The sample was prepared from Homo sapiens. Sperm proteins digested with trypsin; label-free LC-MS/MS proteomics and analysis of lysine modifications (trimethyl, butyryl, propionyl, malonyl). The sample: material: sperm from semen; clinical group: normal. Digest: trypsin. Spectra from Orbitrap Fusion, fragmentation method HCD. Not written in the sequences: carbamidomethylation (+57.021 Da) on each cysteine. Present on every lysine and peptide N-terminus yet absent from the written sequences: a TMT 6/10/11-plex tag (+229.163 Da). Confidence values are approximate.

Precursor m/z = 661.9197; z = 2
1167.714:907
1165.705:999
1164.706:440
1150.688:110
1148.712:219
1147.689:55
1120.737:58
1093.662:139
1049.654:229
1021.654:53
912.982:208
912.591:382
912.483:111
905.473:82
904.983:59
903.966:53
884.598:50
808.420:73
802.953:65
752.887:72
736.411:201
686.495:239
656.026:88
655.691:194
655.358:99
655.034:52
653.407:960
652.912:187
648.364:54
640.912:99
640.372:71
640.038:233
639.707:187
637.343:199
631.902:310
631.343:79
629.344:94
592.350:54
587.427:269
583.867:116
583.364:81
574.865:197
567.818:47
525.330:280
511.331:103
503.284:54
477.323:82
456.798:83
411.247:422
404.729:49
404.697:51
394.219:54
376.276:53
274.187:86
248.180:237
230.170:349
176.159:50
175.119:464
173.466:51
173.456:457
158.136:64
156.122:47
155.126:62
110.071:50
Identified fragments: [(110.071, "imm. H"), (175.119, "y1"), (230.170, "whole tag"), (274.187, "y2"), (394.219, "y3-17"), (411.247, "y3"), (456.798, "b4^2"), (525.330, "b5^2"), (574.865, "b6^2"), (587.427, "b1"), (637.343, "y5"), (652.912, "precursor-18^2"), (653.407, "precursor-17^2"), (686.495, "b2"), (736.411, "y6"), (884.598, "a4"), (912.591, "b4"), (1021.654, "a5"), (1049.654, "b5"), (1148.712, "b6")]
Peptide: KVPEHVR [0.95]
Modifications: only the fixed ones | Precursor error: +0.9 ppm | Explained intensity: 43% | Bonds covered: 5 of 6 | From protein: A-kinase anchor protein 3 (AKAP3, O75969) | Position in protein: 389-395 | Protein's organism: Homo sapiens